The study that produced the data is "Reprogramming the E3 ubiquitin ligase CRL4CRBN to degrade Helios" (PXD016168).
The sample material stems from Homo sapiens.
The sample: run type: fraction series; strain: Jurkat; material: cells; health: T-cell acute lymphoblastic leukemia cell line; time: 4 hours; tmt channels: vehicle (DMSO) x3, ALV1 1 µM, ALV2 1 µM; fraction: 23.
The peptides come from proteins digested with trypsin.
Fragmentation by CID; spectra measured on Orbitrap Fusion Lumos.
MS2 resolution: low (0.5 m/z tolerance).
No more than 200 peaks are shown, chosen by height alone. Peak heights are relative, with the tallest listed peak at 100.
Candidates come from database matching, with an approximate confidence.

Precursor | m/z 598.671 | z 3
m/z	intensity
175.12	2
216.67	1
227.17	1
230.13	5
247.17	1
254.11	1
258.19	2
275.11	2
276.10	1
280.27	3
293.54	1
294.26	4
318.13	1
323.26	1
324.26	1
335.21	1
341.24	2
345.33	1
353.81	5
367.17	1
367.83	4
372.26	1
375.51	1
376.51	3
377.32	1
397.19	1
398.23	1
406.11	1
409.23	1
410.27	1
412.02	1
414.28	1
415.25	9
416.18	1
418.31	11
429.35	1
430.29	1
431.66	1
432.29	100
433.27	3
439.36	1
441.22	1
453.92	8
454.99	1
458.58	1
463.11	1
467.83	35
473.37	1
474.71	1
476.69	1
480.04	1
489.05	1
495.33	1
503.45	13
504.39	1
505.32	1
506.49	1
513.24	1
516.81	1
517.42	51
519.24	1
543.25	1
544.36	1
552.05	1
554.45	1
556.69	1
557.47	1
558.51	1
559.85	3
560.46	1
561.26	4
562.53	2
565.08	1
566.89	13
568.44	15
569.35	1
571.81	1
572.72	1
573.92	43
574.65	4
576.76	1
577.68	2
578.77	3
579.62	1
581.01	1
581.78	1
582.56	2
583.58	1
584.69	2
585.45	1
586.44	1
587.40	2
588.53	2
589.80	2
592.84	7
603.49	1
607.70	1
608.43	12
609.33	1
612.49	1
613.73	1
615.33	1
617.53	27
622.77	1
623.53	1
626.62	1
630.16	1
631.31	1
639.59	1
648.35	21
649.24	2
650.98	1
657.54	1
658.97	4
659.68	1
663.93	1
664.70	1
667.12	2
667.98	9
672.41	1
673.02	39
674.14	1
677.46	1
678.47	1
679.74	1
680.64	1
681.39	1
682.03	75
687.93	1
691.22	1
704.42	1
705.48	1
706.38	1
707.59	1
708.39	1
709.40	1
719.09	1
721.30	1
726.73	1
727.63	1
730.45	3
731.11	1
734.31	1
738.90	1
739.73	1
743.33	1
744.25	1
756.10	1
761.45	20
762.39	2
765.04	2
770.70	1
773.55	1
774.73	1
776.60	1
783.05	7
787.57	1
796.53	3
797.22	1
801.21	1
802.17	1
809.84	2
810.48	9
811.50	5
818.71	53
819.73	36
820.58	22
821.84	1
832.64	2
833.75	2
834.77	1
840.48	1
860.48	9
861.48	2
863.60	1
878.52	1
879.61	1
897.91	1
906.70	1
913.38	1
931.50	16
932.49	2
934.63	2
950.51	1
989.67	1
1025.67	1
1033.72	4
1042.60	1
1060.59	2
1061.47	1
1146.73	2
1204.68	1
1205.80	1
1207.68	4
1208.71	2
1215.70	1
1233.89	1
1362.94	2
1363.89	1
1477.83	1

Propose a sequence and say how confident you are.
(+229.16)-K(+229.16)FEAVLSEPC(+57.02)R (confident)

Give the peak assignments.
y1: 175.12
y3: 432.29
y4: 561.26
y5: 648.35
y6: 761.45
y7: 860.48
y8: 931.50
y9: 1060.59
y10: 1207.68
b1: 587.40
b1²⁺: 294.26
b2²⁺: 367.83
b4: 934.63
b4²⁺: 467.83
b5: 1033.72
b5²⁺: 517.42
b6²⁺: 573.92
b7²⁺: 617.53
b8: 1362.94
b8²⁺: 682.03
b9²⁺: 730.45
b10²⁺: 810.48
y3-NH3: 415.25
b7-H2O²⁺: 608.43
b8-H2O²⁺: 673.02
precursor-H2O³⁺: 592.84
y3-NH3 13C: 416.18
y3 13C: 433.27
y5 13C: 649.24
y6 13C: 762.39
y7 13C: 861.48
y8 13C: 932.49
y9 13C: 1061.47
y10 13C: 1208.71
b8 13C: 1363.89

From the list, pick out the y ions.
y1, y3, y4, y5, y6, y7, y8, y9 and y10.

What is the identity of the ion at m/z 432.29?
The annotation at m/z 432.29 is y3, which stands for the last 3 residues (PCR), charge 1+.